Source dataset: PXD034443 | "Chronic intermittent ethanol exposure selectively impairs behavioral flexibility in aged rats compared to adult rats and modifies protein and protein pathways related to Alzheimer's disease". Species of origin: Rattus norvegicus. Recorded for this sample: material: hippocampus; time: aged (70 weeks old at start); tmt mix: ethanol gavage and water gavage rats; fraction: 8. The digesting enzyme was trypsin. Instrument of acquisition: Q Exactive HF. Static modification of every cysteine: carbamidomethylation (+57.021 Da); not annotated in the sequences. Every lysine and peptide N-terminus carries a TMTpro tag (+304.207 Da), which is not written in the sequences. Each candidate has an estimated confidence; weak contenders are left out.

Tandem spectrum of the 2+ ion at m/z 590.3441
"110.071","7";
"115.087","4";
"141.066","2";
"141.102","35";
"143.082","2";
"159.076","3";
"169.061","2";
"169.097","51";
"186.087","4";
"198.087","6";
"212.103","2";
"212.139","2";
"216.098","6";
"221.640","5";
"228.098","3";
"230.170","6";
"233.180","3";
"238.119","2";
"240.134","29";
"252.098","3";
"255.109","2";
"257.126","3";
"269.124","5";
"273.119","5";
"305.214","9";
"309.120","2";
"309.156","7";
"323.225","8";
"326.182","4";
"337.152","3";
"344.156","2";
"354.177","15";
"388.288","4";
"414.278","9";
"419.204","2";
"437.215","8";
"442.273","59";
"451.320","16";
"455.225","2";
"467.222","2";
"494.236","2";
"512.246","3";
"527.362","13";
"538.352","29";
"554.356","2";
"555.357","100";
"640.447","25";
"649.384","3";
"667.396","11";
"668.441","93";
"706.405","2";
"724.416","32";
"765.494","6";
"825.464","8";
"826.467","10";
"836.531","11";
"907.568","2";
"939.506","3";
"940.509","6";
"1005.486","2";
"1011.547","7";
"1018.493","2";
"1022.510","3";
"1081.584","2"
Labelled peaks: 512.25: y4, 442.27: b1, 555.36: b2, 668.44: b3, 494.24: y4-H2O, 414.28: a1, 527.36: a2, 640.45: a3, 110.07: imm H, 305.21: tag ion
Ranking:
  HLLSYSR, 50%
  none of these, 50%